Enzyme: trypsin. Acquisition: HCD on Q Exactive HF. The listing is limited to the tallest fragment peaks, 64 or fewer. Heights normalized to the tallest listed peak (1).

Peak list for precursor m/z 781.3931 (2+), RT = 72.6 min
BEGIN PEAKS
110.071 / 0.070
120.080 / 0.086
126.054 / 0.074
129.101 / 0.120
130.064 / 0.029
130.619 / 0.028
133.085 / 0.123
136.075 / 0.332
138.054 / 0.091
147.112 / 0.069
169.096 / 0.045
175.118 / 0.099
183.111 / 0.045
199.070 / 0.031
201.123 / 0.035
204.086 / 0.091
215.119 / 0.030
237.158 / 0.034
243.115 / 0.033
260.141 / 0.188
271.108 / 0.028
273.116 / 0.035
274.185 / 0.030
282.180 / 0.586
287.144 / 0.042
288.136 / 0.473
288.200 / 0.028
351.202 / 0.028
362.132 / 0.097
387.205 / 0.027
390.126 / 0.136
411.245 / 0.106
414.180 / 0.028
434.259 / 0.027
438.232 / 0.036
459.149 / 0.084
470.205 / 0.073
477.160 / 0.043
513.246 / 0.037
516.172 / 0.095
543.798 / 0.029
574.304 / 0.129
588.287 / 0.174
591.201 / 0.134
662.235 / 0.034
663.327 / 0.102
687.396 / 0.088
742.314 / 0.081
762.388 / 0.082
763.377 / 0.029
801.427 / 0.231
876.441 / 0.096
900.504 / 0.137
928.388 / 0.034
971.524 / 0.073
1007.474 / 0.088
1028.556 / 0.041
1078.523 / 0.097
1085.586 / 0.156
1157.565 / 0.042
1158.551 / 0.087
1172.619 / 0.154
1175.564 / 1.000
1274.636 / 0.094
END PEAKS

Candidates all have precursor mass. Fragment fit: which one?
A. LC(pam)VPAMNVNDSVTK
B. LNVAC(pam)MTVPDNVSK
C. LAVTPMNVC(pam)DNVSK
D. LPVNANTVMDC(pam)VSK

Choice A, LC(pam)VPAMNVNDSVTK. Ion types: b and y; matched: 12 for A, 1 for B, 1 for C and 1 for D.

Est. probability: 99%
Annotated peaks:
- y_1-H2O+, 129.101
- y_1+, 147.112
- a_2+, 260.141
- b_2+, 288.136
- b_3+, 387.205
- int PAMN, 414.180
- y_4+, 434.259
- int PAMNV, 513.246
- y_11++, 588.287
- y_6+, 663.327
- y_7+, 762.388
- y_8+, 876.441
- y_9+, 1007.474
- y_10+, 1078.523
- y_11-H2O+, 1157.565
- y_11-NH3+, 1158.551
- y_11+, 1175.564
- y_12+, 1274.636